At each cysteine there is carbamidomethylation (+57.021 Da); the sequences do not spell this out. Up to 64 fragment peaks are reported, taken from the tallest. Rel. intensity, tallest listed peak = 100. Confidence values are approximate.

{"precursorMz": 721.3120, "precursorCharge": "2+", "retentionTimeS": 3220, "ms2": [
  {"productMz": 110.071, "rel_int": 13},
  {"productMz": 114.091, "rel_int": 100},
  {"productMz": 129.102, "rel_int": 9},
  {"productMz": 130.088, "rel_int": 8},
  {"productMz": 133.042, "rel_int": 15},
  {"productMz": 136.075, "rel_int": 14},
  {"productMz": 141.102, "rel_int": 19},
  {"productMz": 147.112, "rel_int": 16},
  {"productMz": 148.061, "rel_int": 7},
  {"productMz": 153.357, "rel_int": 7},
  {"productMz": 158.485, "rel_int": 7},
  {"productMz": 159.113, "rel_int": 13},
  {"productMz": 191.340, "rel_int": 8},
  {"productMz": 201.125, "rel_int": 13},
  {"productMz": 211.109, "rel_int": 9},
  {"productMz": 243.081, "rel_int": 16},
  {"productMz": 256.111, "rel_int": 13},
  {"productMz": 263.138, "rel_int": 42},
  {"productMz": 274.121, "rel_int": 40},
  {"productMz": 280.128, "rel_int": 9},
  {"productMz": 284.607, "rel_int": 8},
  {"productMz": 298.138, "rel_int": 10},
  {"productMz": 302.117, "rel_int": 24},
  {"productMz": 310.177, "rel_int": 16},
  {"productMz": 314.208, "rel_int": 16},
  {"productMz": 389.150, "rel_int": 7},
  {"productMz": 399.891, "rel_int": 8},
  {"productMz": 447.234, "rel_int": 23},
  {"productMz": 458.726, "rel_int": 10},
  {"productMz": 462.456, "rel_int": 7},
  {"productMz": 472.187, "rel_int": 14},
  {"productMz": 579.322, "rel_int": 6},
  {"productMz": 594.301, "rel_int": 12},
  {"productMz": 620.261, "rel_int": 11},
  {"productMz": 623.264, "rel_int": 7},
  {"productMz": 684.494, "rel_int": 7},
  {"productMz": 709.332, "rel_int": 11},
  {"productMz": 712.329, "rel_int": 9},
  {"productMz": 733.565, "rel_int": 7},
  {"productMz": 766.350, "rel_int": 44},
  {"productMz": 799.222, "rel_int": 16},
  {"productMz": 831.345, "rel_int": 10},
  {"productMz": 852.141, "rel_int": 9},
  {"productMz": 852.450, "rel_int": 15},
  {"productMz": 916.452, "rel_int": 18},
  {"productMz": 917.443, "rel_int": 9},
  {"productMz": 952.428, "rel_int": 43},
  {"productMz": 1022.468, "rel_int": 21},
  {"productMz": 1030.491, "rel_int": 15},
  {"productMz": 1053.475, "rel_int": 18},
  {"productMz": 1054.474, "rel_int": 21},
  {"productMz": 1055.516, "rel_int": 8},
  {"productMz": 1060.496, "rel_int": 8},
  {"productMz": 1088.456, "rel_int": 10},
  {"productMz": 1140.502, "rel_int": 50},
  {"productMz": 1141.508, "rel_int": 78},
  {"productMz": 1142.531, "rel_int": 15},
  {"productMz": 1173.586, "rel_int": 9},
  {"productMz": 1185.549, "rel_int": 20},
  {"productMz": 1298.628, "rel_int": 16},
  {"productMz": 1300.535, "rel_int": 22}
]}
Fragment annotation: 110.071 imm(H) | 114.091 a1 | 129.102 y1-H2O | 130.088 y1-NH3 | 133.042 imm(C(cam)) | 136.075 imm(Y) | 147.112 y1 | 274.121 a2 | 302.117 b2 | 310.177 y2 | 389.150 b3 | 447.234 y3 | 472.187 b4-H2O | 594.301 y4 | 709.332 y5 | 766.350 y6 | 952.428 y7 | 1053.475 y8 | 1054.474 y8 iso1 | 1140.502 y9 | 1300.535 y10
Peptide call: [+42.0106]-VCSTWGDFHYK 99%
Chemical formula: C66H88N16O19S
Precursor mass error: -2.6 ppm
Measured neutral mass: 1440.609 Da
Order not shown by the fragments: none

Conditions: The sample is from Homo sapiens. The protease used was trypsin. Fragmentation technique: HCD.